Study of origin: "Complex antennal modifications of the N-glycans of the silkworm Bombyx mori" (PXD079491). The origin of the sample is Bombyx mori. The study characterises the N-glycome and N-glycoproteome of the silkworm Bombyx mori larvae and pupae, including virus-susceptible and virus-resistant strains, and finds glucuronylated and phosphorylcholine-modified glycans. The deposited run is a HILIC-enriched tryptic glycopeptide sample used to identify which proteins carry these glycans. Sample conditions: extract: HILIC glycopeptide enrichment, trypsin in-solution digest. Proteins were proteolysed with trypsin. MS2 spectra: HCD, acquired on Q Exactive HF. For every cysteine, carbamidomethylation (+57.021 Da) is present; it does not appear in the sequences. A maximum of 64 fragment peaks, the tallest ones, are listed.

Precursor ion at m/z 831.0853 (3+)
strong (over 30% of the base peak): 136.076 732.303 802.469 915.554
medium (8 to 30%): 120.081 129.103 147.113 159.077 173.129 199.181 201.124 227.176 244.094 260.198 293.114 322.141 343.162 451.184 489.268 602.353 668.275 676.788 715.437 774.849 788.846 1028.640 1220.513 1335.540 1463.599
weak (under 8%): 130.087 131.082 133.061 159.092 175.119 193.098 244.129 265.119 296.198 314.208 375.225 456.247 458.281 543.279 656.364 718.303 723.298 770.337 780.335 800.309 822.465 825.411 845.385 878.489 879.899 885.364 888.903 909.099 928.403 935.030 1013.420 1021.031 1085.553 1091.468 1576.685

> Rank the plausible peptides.
TGYESFDKYEDQIISIINDLK
Match confidence: 0.99
Also possible: n/a

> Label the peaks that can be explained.
y1 (147.113); y2 (260.198); y3 (375.225); y4 (489.268); y5 (602.353); y6 (715.437); y7 (802.469); y8 (915.554); y8²⁺ (458.281); y9 (1028.640); y17²⁺ (1021.031); y18²⁺ (1085.553); b2 (159.077); b3 (322.141); b4 (451.184); b7 (800.309); b8 (928.403); b9 (1091.468); b10 (1220.513); b11 (1335.540); b11²⁺ (668.275); b12 (1463.599); b12²⁺ (732.303); b13 (1576.685); b13²⁺ (788.846); b14²⁺ (845.385); b15²⁺ (888.903); y1-H2O (129.103); y1-NH3 (130.087); b12-H2O²⁺ (723.298); b13-NH3²⁺ (780.335); b15-H2O²⁺ (879.899); a2 (131.082); p-NH3³⁺ (825.411); internal-IS-CO (173.129); internal-II-CO (199.181); internal-IS (201.124); internal-II (227.176); internal-DQ (244.094); internal-DK (244.129); internal-YE-CO (265.119); internal-YE (293.114); internal-IIS-H2O (296.198); internal-IIS (314.208); internal-IND (343.162); internal-IIND (456.247); imm(F) (120.081); imm(Y) (136.076)

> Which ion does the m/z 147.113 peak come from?
The peak at m/z 147.113 is the ion y1, which here means the last residue (K), charge 1+.